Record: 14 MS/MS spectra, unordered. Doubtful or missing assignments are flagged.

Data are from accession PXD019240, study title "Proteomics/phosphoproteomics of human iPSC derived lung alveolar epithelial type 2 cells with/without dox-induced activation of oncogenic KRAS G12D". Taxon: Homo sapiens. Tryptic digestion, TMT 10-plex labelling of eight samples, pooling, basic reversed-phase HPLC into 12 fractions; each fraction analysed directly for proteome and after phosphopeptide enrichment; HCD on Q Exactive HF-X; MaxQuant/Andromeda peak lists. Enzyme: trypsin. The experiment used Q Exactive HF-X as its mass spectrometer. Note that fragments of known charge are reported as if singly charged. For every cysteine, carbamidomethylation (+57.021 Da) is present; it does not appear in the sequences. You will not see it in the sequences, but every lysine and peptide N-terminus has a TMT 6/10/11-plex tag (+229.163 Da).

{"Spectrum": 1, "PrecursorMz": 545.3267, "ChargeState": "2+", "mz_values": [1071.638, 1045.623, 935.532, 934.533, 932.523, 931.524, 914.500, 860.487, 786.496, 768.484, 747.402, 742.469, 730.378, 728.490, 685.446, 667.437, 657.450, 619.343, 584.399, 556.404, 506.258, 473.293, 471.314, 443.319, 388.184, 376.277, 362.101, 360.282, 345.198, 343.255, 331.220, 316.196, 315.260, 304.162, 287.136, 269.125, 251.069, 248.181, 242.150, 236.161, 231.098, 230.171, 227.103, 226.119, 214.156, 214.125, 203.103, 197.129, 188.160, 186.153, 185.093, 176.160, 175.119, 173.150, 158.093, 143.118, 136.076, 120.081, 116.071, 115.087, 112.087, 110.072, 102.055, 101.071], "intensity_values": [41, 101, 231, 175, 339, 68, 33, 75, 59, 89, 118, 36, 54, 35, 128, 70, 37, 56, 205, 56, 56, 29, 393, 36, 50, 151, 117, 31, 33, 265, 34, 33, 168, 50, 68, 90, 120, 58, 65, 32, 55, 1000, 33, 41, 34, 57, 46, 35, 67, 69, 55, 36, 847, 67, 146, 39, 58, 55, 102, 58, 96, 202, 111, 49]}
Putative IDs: {"LQLTTER": "probable"}
Annotated peaks: {"101.07": "immonium Q", "102.06": "immonium E", "112.09": "immonium R-NH3", "158.09": "y1-NH3", "175.12": "y1", "185.09": "int(TT-H2O)", "203.10": "int(TT)", "214.16": "int(QL-CO)", "230.17": "cleaved tag", "231.10": "int(TE)", "242.15": "int(QL)", "287.14": "y2-NH3", "304.16": "y2", "315.26": "a1", "343.26": "b1", "388.18": "y3-NH3", "443.32": "a2", "471.31": "b2", "506.26": "y4", "556.40": "a3", "584.40": "b3", "619.34": "y5", "657.45": "a4", "667.44": "b4-H2O", "685.45": "b4", "730.38": "y6-NH3", "747.40": "y6", "768.48": "b5-H2O", "786.50": "b5"}

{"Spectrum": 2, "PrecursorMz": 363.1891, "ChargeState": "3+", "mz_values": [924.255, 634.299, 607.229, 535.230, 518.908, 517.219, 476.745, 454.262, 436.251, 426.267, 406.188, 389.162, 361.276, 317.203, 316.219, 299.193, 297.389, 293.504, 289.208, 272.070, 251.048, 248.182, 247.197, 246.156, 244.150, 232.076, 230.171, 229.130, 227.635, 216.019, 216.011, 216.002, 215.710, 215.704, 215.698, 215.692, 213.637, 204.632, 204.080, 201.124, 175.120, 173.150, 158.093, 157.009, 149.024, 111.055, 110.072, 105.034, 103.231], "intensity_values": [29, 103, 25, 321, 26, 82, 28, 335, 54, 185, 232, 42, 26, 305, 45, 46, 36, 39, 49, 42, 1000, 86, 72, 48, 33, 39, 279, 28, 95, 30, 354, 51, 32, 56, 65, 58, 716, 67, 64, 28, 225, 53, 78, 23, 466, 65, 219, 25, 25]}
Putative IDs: {"SHVECAR": "probable"}
Annotated peaks: {"110.07": "immonium H", "158.09": "y1-NH3", "175.12": "y1", "227.64": "b2^2", "229.13": "y2-NH3", "230.17": "cleaved tag", "246.16": "y2", "289.21": "a1", "317.20": "b1", "389.16": "y3-NH3", "406.19": "y3", "426.27": "a2", "436.25": "b2-H2O", "454.26": "b2", "517.22": "y4-H2O", "535.23": "y4", "634.30": "y5"}

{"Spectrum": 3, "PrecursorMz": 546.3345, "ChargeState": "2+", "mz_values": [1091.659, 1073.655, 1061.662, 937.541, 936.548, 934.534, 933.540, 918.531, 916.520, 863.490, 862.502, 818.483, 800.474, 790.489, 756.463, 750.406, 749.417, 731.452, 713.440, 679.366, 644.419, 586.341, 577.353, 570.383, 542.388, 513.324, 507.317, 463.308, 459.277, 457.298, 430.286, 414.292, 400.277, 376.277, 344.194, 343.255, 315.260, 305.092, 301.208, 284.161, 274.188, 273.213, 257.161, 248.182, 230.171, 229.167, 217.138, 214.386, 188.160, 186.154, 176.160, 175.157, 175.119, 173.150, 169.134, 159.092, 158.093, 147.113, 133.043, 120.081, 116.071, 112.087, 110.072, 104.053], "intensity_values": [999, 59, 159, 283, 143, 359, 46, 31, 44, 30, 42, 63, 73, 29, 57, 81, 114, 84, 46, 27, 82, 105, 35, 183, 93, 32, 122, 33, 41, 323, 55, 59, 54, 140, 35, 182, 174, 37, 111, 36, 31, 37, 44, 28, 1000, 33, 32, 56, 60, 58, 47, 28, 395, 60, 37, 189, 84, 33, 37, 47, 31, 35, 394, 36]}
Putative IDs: {"ISTISSVR": "probable"}
Annotated peaks: {"112.09": "immonium R-NH3", "158.09": "y1-NH3", "175.12": "y1", "230.17": "cleaved tag", "257.16": "y2-NH3", "274.19": "y2", "315.26": "a1", "343.26": "b1", "344.19": "y3-NH3", "430.29": "b2", "513.32": "b3-H2O", "644.42": "b4", "713.44": "b5-H2O", "731.45": "b5", "749.42": "y7", "790.49": "a6", "800.47": "b6-H2O", "818.48": "b6", "1091.66": "parent"}

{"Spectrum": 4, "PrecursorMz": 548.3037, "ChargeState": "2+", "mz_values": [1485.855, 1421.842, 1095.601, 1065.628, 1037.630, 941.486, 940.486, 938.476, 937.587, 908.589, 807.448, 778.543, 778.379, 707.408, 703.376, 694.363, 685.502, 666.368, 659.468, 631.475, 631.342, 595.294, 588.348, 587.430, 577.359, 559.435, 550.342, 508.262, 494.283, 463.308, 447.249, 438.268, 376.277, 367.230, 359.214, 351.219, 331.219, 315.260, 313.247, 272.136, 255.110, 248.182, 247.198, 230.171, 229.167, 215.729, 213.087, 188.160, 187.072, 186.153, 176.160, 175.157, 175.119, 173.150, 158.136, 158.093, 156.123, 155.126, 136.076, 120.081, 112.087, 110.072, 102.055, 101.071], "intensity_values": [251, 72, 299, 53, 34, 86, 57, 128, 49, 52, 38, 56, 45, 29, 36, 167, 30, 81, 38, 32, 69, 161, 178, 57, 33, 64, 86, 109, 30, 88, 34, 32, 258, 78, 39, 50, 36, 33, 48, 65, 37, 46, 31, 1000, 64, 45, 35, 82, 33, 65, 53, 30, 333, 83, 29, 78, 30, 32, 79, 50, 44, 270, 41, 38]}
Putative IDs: {"YDSVINR": "probable"}
Annotated peaks: {"112.09": "immonium R-NH3", "136.08": "immonium Y", "158.09": "y1-NH3", "175.12": "y1", "230.17": "cleaved tag", "272.14": "y2-NH3", "508.26": "b2", "588.35": "y5", "595.29": "b3", "666.37": "a4", "694.36": "b4", "703.38": "y6", "807.45": "b5", "1095.60": "parent"}

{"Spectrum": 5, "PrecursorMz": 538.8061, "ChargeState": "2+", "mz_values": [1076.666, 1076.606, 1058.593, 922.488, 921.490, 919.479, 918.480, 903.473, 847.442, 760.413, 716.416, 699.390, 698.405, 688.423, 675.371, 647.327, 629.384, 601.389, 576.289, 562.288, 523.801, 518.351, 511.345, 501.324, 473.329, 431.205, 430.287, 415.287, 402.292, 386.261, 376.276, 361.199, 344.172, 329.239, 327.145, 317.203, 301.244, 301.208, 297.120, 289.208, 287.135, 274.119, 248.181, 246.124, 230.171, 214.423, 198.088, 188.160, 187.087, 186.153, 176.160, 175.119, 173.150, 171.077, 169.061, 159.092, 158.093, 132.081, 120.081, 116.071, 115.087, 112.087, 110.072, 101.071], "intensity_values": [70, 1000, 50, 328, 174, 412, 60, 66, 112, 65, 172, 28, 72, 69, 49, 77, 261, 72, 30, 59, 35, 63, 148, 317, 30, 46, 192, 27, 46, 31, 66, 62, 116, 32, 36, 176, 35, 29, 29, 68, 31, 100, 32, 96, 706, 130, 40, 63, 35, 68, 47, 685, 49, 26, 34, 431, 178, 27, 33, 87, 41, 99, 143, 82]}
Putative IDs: {"SLAQSWR": "probable"}
Annotated peaks: {"101.07": "immonium Q", "112.09": "immonium R-NH3", "158.09": "y1-NH3", "159.09": "immonium W", "175.12": "y1", "230.17": "cleaved tag", "287.14": "int(AQS)", "289.21": "a1", "317.20": "b1", "344.17": "y2-NH3", "361.20": "y2", "402.29": "a2", "430.29": "b2", "431.21": "y3-NH3", "473.33": "a3", "501.32": "b3", "576.29": "y4", "601.39": "a4", "629.38": "b4", "647.33": "y5", "688.42": "a5", "698.41": "b5-H2O", "699.39": "b5-NH3", "716.42": "b5", "760.41": "y6", "1076.61": "parent"}

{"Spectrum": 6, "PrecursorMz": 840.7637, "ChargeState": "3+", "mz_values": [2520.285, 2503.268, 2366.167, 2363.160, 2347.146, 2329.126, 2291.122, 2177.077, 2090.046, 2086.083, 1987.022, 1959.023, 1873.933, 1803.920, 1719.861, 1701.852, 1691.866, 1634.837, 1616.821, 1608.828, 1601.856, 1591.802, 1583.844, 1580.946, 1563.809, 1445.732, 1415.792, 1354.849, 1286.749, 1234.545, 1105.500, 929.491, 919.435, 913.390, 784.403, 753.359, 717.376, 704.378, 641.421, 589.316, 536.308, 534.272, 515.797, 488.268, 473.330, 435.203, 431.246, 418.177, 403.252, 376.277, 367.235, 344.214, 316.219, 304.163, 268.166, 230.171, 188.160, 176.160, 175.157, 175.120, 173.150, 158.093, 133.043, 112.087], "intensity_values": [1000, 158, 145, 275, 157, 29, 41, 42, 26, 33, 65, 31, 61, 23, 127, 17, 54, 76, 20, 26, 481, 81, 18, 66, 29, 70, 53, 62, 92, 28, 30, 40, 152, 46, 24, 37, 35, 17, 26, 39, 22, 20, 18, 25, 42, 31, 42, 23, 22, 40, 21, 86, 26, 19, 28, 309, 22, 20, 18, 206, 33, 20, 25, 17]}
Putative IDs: {"NSGTQSDGEEKQPGLVMER": "confident"}
Annotated peaks: {"112.09": "immonium R-NH3", "158.09": "y1-NH3", "175.12": "y1", "230.17": "cleaved tag", "268.17": "int(PGL)", "304.16": "y2", "316.22": "a1", "344.21": "b1", "367.24": "int(PGLV)", "403.25": "a2", "418.18": "y3-NH3", "431.25": "b2", "435.20": "y3", "488.27": "b3", "534.27": "y4", "589.32": "b4", "704.38": "y6", "717.38": "b5", "784.40": "y7-NH3", "919.44": "b7", "929.49": "y8", "1105.50": "b9", "1234.55": "b10", "1286.75": "y9", "1415.79": "y10", "1563.81": "a11", "1583.84": "y12-H2O", "1591.80": "b11", "1601.86": "y12", "1691.87": "a12", "1701.85": "b12-H2O", "1719.86": "b12", "1803.92": "y14", "1873.93": "b14", "1959.02": "a15", "1987.02": "b15", "2086.08": "b16", "2090.05": "y17", "2177.08": "y18", "2329.13": "b18-NH3", "2520.29": "parent"}

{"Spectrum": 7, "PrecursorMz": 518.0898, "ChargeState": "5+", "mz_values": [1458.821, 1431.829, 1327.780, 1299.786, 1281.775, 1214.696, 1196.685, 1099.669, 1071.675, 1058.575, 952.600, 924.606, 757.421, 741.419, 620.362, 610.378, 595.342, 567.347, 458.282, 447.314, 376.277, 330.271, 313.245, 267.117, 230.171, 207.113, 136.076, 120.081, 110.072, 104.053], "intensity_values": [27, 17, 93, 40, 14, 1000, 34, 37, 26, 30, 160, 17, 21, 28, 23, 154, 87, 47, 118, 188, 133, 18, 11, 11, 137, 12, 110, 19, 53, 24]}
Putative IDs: {"NVTKDHIM[Oxidation]EIFSTYGK": "possible"}
Annotated peaks: {"104.05": "immonium M", "110.07": "immonium H", "120.08": "immonium F", "136.08": "immonium Y", "230.17": "cleaved tag", "376.28": "y1"}

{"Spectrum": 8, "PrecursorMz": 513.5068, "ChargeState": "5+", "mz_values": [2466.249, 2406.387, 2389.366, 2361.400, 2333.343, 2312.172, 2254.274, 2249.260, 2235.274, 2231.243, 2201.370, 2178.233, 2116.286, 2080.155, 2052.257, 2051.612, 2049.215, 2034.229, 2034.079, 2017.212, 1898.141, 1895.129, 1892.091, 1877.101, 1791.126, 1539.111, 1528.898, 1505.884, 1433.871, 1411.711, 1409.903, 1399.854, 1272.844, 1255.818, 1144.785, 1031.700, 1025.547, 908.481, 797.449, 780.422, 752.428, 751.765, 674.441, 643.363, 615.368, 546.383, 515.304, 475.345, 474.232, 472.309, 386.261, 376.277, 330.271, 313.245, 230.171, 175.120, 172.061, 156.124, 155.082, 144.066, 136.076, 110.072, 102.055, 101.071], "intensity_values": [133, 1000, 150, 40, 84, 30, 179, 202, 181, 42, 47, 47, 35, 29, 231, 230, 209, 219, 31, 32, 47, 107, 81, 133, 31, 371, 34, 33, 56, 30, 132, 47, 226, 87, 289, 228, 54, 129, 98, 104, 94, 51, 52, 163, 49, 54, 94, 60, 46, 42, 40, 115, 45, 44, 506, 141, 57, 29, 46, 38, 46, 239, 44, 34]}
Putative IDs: {"VADEEKPKKSSLCR": "probable"}
Annotated peaks: {"102.06": "immonium E", "175.12": "y1", "230.17": "cleaved tag", "515.30": "b3", "1433.87": "y8", "1791.13": "y9", "2049.22": "y11", "2116.29": "b11", "2235.27": "y13"}

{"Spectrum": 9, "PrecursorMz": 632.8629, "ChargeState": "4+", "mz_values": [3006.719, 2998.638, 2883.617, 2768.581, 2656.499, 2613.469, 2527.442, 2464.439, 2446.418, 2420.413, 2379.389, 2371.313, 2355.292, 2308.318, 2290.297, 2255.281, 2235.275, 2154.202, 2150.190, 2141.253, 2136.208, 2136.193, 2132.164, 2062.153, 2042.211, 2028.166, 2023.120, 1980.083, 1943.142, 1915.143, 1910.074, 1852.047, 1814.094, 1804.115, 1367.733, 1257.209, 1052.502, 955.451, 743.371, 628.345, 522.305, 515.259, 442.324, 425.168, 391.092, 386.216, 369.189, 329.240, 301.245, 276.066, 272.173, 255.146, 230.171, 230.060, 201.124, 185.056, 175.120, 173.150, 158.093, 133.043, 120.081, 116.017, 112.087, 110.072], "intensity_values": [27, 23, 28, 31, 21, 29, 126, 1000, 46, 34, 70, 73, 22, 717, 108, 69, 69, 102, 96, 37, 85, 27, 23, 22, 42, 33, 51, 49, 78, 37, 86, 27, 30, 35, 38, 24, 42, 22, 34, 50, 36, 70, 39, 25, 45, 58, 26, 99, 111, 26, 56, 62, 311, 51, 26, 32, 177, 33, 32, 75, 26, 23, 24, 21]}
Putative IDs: {"VISM[Oxidation]QKGGNMKEVFTR": "probable"}
Annotated peaks: {"112.09": "immonium R-NH3", "120.08": "immonium F", "158.09": "y1-NH3", "175.12": "y1", "230.17": "cleaved tag", "301.25": "a1", "329.24": "b1", "442.32": "b2", "522.31": "y4", "1367.73": "y10", "1814.09": "b11-CH4SO", "1943.14": "b12-CH4SO", "2023.12": "y14-CH4SO", "2042.21": "b13-CH4SO", "2136.21": "y15-CH4SO", "2235.28": "b14-H2O"}

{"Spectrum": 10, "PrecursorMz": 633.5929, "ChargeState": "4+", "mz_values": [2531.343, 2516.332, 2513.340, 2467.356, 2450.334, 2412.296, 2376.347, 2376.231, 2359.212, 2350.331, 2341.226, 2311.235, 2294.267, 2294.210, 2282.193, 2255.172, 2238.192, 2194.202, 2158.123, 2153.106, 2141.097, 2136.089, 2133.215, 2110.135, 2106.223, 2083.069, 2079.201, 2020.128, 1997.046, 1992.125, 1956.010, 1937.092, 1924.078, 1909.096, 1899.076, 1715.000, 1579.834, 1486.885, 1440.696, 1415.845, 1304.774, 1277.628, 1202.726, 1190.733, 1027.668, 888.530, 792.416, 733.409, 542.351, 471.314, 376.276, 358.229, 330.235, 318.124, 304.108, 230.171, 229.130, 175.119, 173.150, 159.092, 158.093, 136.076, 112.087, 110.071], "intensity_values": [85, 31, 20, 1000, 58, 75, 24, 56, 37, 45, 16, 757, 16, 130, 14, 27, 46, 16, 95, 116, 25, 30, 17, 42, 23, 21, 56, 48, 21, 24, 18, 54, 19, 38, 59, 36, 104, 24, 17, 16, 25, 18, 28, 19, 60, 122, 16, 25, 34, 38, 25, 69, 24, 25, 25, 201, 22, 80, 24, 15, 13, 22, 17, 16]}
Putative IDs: {"QLAQKYNCDKM[Oxidation]ICR": "probable"}
Annotated peaks: {"112.09": "immonium R-NH3", "136.08": "immonium Y", "158.09": "y1-NH3", "175.12": "y1", "230.17": "cleaved tag", "318.12": "y2-NH3", "330.24": "a1", "358.23": "b1", "471.31": "b2", "542.35": "b3", "888.53": "y5-CH4SO", "1027.67": "b5", "1190.73": "b6", "1277.63": "y8-CH4SO", "1304.77": "b7", "1440.70": "y9-CH4SO", "1579.83": "b9", "1909.10": "a10", "1937.09": "b10", "1997.05": "y12-CH4SO", "2020.13": "b11-CH4SO", "2110.14": "y13-CH4SO", "2133.22": "b12-CH4SO", "2531.34": "parent"}

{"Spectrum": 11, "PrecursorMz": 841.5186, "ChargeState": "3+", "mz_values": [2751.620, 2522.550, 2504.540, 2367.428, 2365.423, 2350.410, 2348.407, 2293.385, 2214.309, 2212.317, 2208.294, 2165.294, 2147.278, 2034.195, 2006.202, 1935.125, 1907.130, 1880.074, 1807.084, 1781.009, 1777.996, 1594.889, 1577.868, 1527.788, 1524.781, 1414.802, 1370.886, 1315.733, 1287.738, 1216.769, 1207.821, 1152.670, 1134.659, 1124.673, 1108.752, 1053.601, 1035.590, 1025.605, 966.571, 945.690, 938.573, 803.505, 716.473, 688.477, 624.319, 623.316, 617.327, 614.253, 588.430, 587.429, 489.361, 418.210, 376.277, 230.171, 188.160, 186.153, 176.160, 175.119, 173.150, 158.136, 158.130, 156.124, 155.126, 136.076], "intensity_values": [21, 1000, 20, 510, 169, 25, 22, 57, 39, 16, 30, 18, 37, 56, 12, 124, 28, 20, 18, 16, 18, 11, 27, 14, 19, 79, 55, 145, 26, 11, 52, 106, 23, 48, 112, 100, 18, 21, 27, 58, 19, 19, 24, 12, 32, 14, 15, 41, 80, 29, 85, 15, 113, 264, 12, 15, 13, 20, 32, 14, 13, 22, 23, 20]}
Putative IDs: {"KESYSVYVYKVLK": "confident"}
Annotated peaks: {"136.08": "immonium Y", "230.17": "cleaved tag", "376.28": "y1", "489.36": "y2", "587.43": "b1", "588.43": "y3", "688.48": "a2", "716.47": "b2", "803.51": "b3", "938.57": "a4", "945.69": "y4", "966.57": "b4", "1025.61": "a5", "1035.59": "b5-H2O", "1053.60": "b5", "1108.75": "y5", "1124.67": "a6", "1134.66": "b6-H2O", "1152.67": "b6", "1207.82": "y6", "1287.74": "a7", "1315.73": "b7", "1370.89": "y7", "1414.80": "b8", "1577.87": "b9", "1807.08": "y11", "1907.13": "a10", "1935.13": "b10", "2006.20": "a11", "2034.20": "b11", "2147.28": "b12", "2522.55": "parent"}

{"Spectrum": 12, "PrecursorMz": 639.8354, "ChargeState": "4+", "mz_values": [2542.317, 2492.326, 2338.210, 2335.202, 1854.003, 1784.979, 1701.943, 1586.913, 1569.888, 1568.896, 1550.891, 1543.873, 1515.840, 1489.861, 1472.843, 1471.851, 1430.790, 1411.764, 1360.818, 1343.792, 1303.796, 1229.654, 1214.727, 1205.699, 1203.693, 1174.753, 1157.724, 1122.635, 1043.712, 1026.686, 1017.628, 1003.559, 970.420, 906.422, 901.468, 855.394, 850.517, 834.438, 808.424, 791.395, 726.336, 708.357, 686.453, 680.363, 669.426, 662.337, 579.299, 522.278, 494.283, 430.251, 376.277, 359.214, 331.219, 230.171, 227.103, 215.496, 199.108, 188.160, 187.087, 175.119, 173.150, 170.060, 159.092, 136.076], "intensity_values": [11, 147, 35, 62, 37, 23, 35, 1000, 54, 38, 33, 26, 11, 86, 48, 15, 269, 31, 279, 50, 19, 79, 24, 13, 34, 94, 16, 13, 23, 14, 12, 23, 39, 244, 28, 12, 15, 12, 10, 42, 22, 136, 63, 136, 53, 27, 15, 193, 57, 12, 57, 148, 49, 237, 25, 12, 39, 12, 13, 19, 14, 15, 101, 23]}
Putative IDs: {"EYWM[Oxidation]DPEGEMKPGRK": "confident"}
Annotated peaks: {"136.08": "immonium Y", "159.09": "immonium W", "199.11": "int(PE-CO)", "227.10": "int(PE)", "230.17": "cleaved tag", "331.22": "a1", "359.21": "b1", "376.28": "y1", "494.28": "a2", "522.28": "b2", "669.43": "y4-NH3", "680.36": "a3", "686.45": "y4", "708.36": "b3", "791.40": "b4-CH4SO", "855.39": "b4", "901.47": "int(PEGEMK)", "906.42": "b5-CH4SO", "970.42": "b5", "1026.69": "y5-NH3", "1043.71": "y5", "1157.72": "y6-NH3", "1174.75": "y6", "1303.80": "y7", "1343.79": "y8-NH3", "1360.82": "y8", "1471.85": "y9-H2O", "1472.84": "y9-NH3", "1489.86": "y9", "1568.90": "y10-H2O", "1569.89": "y10-NH3", "1586.91": "y10", "1701.94": "y11", "1784.98": "y12-CH4SO"}

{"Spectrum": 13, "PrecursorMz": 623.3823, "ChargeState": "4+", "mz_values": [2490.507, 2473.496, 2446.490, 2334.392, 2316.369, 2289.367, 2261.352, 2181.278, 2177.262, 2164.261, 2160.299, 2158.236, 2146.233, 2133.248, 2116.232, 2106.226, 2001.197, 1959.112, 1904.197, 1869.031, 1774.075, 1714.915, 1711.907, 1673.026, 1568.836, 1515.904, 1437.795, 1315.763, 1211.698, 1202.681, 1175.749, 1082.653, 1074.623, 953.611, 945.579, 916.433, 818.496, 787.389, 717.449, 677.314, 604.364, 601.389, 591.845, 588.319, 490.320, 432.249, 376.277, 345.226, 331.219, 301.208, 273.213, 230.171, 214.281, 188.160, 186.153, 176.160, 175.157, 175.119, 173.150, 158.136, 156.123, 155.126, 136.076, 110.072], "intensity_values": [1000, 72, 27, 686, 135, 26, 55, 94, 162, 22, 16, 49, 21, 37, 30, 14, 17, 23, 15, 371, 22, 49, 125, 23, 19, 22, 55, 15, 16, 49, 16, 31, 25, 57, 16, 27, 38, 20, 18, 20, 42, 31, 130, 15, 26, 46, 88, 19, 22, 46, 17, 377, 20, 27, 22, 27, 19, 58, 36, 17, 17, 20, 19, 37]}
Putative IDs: {"TQEKEQIKTLNNK": "probable"}
Annotated peaks: {"230.17": "cleaved tag", "331.22": "b1", "376.28": "y1", "490.32": "y2", "588.32": "b3", "604.36": "y3", "717.45": "y4", "818.50": "y5", "945.58": "b4", "1074.62": "b5", "1175.75": "y6", "1202.68": "b6", "1315.76": "b7", "1673.03": "b8", "1774.08": "b9", "2001.20": "b11", "2160.30": "y12", "2490.51": "parent"}

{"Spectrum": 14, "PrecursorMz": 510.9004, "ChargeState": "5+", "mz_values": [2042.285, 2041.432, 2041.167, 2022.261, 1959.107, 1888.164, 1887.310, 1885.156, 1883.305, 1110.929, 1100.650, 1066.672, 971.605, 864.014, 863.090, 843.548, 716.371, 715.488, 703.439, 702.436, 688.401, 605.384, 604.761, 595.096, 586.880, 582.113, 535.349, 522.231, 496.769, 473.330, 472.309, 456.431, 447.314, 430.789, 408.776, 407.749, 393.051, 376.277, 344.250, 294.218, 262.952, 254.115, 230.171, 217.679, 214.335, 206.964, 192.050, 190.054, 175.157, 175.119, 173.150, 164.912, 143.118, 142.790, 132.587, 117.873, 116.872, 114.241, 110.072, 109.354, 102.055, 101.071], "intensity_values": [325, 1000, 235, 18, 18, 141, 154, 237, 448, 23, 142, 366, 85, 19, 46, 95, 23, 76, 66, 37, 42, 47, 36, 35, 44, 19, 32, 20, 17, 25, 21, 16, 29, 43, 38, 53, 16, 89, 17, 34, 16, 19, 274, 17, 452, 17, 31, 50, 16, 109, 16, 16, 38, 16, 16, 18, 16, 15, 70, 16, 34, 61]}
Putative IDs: {"KQQQEPTGEPSPKRPR": "probable"}
Annotated peaks: {"101.07": "immonium Q", "102.06": "immonium E", "175.12": "y1", "230.17": "cleaved tag", "294.22": "b1^2", "715.49": "b2", "843.55": "b3", "971.61": "b4", "1066.67": "y7", "1100.65": "b5"}